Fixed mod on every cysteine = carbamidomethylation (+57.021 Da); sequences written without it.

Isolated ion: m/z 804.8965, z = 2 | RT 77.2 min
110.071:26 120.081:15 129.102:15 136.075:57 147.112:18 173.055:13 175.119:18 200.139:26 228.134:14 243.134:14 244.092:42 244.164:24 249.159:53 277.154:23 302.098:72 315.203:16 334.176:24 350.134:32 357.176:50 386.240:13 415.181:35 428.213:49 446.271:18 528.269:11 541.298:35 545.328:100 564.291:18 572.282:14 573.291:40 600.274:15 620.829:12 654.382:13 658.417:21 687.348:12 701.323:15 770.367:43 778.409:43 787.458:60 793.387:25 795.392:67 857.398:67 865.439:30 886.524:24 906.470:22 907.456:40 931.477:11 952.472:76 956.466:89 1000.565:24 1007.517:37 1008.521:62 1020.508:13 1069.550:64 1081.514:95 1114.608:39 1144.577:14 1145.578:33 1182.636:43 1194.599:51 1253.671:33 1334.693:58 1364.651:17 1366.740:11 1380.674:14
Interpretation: DGELLESSPEYTLR (fairly confident, 90%)
Precursor error: +6.6 ppm; Intensity explained: 23%; Bond coverage: 8 of 13; Measured neutral mass: 1607.778 Da
Ions assigned: 175.119 -> y1 | 778.409 -> y6 | 865.439 -> y7 | 952.472 -> y8 | 1081.514 -> y9 | 1194.599 -> y10 | 173.055 -> b2 | 302.098 -> b3 | 415.181 -> b4 | 528.269 -> b5 | 136.075 -> imm. Y
Likely co-fragmented peptide: YADLHTIMTDAISR, 2+, precursor 803.90. Ions: 350.134 -> b3 | 446.271 -> y4 | 600.274 -> b5 | 701.323 -> b6 | 793.387 -> y7 | 906.470 -> y8 | 1007.517 -> y9 | 1144.577 -> y10

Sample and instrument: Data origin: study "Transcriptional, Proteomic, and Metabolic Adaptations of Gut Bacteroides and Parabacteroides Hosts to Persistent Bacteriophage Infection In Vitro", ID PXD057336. Digestion was done with trypsin. Mass spectrometer: Orbitrap Exploris 480. Fragmentation method: HCD.